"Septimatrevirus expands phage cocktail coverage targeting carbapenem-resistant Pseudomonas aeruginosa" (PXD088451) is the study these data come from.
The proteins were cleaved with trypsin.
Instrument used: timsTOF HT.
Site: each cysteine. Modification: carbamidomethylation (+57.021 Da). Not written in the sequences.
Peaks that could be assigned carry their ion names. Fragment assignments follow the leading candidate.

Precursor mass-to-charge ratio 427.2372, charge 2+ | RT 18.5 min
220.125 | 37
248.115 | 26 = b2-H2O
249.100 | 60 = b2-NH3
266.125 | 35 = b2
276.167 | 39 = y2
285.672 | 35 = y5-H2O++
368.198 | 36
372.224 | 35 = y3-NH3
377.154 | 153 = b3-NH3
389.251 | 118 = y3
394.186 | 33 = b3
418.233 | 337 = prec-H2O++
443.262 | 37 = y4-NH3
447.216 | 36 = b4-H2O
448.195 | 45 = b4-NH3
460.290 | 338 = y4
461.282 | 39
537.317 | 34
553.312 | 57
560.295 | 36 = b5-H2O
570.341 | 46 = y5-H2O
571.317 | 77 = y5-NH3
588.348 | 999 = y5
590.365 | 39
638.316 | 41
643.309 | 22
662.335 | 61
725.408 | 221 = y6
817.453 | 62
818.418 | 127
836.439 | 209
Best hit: QHQALTR, high
Calculated monoisotopic mass: 852.4566 Da
Mass error: +3.8 ppm
Explained intensity: 78%
Bonds covered: 5 of 6
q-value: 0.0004
Neutral mass: 852.460 Da
Order not fixed by the main ion series: T6-R7